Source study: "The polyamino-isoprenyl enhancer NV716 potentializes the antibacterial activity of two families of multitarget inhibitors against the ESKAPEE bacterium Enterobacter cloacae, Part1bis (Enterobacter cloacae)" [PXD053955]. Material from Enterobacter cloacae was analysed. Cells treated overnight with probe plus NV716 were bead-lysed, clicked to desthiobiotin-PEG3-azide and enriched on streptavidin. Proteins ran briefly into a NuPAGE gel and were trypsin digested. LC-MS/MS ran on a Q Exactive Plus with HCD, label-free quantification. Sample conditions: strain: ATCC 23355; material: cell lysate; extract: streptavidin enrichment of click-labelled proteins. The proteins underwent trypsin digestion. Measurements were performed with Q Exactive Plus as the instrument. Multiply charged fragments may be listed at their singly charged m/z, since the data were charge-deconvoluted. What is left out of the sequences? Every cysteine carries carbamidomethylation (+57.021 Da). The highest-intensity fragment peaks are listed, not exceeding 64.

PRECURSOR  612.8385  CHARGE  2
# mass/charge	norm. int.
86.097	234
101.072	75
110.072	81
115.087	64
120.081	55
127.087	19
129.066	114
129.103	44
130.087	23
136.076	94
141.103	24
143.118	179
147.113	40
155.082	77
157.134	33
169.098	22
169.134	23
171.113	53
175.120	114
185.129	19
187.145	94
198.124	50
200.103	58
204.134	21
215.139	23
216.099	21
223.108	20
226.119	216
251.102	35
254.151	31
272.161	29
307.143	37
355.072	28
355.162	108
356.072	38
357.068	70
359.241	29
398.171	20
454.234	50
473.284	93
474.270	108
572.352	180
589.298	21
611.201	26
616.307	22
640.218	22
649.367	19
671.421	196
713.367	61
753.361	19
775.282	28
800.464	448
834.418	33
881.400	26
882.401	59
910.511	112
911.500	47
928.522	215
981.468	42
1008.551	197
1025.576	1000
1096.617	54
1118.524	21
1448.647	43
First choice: GAAPQEVVNAIR
Confidence in the match: 99%
Modifications: none
Chemical formula: C52H89N17O17
Monoisotopic mass: 1223.6622 Da
Error: +0.2 ppm
Fragment ions:
imm L/I: 86.097
a2: 101.072
b2: 129.066
int(AP-CO): 141.103
int(AI-CO): 157.134
int(AP): 169.098
y1: 175.120
int(AI): 185.129
int(PQ-CO): 198.124
b3: 200.103
int(PQ): 226.119
int(PQE): 355.162
y3: 359.241
int(PQEV): 454.234
y4: 473.284
y5: 572.352
y6: 671.421
y7: 800.464
y8-H2O: 910.511
y8-NH3: 911.500
y8: 928.522
y9-NH3: 1008.551
y9: 1025.576
y10: 1096.617